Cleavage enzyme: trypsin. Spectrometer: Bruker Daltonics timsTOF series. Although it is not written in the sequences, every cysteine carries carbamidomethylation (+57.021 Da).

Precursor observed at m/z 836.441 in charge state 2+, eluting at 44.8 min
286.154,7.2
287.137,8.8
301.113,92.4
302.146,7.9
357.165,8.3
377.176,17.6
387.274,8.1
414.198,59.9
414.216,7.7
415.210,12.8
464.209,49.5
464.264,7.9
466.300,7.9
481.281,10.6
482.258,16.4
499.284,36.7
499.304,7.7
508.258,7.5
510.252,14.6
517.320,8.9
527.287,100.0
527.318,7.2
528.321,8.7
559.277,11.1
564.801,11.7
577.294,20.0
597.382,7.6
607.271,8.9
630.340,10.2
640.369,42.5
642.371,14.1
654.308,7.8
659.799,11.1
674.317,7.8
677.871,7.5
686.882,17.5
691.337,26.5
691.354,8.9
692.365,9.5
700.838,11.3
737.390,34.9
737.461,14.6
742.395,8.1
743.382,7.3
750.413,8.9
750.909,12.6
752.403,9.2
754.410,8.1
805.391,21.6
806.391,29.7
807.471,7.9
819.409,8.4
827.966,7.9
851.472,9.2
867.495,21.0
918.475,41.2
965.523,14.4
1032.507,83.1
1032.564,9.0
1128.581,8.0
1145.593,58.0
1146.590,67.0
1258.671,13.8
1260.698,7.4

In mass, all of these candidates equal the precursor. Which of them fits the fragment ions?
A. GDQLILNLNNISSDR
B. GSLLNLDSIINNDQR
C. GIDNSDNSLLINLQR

A, namely GDQLILNLNNISSDR. Counting the matched b and y ions gives 16 for A, 0 for B and 0 for C.

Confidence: very strong
Peaks accounted for:
301.113 b3
377.176 y3
414.198 b4
464.209 y4
499.284 a5
510.252 b5-NH3
527.287 b5
559.277 y5-H2O
577.294 y5
640.369 b6
674.317 y6-NH3
677.871 y12-NH3^2
691.337 y6
737.390 b7-NH3
750.413 y13^2
750.909 y13^2 13C
754.410 b7
805.391 y7
867.495 b8
918.475 y8
1032.507 y9
1128.581 y10-NH3
1145.593 y10
1146.590 y10 13C
1258.671 y11